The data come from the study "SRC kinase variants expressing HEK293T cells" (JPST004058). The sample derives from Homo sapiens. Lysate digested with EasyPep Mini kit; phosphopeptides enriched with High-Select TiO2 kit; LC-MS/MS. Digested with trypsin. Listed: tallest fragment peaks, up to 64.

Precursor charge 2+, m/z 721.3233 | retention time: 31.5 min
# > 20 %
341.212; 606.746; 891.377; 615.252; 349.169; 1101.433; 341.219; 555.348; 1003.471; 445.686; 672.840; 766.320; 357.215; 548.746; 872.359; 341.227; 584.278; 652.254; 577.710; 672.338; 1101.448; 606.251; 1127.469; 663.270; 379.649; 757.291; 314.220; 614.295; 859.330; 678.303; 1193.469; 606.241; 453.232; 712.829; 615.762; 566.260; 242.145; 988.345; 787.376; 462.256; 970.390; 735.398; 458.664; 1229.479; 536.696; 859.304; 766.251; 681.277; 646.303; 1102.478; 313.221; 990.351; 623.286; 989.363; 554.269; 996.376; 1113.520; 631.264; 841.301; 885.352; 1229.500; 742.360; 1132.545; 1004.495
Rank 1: VLQLEDDS[Phospho]LDSK
ID confidence: more likely than not
Next best: VLQLEDDSLDS[Phospho]K (less likely)
The doubt is over which residue is modified.
Species: Homo sapiens
Fragment ions (best match): 349.17 = y(3); 462.26 = y(4); 859.30 = y(7); 988.35 = y(8); 1101.43 = y(9); 1229.50 = y(10); 615.25 = y(10)(2+); 341.22 = b(3); 646.30 = y(6)-H3PO4; 841.30 = y(7)-H2O; 445.69 = y(8)-H3PO4(2+); 1003.47 = y(9)-H3PO4; 566.26 = y(10)-H3PO4(2+); 606.24 = y(10)-H2O(2+); 606.75 = y(10)-NH3(2+); 663.27 = y(11)-NH3(2+); 313.22 = a(3); 672.34 = precursor-H3PO4(2+); 672.84 = precursor-H3PO4(2+) isotope